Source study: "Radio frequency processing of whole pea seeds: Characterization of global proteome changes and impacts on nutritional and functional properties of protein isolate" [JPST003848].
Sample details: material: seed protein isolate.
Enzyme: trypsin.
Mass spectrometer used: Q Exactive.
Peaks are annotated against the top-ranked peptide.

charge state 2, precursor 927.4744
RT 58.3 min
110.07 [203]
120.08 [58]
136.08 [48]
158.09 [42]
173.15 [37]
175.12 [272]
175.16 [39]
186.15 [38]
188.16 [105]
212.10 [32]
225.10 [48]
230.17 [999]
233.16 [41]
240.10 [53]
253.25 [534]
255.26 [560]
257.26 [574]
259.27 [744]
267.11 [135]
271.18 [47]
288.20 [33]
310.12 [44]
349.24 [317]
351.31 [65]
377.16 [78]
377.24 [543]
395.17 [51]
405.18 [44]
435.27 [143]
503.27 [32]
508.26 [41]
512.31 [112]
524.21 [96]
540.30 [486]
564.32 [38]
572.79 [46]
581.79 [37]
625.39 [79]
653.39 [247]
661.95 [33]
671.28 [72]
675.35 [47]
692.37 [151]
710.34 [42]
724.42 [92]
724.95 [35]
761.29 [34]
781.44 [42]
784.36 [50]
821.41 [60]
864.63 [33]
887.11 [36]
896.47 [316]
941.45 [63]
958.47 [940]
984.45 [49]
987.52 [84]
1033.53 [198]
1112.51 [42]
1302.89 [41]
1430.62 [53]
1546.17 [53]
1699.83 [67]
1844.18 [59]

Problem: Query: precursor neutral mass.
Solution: Taking the proton mass 1.00728 off the m/z and then multiplying by 2 gives 1852.934 Da.

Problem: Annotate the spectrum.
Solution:
mz,ion
175.12,y1
288.20,y2
435.27,y3
564.32,y4
692.37,y5
821.41,y6
958.47,y7
377.24,b1
540.30,b2
653.39,b3
724.42,b4
781.44,b5
896.47,b6
1033.53,b7
581.79,b8(2+)
710.34,b10(2+)
158.09,y1-17
271.18,y2-17
675.35,y5-17
941.45,y7-17
1112.51,y9-18
508.26,b7-18(2+)
572.79,b8-18(2+)
349.24,a1
512.31,a2
625.39,a3
267.11,int. HE
310.12,int. GN(+0.98)H
377.16,int. HEQ-18
395.17,int. HEQ
405.18,int. QEF
524.21,int. HEQE
110.07,imm(H)
120.08,imm(F)
136.08,imm(Y)
230.17,cleaved tag

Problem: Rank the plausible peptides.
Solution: (+229.16)-FYLAGN(+0.98)HEQEFLR
ID confidence: near certain

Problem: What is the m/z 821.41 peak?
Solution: Identity of m/z 821.41: y6 - the last 6 residues (EQEFLR), charge 1+.

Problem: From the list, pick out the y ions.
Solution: y1, y2, y3, y4, y5, y6 and y7.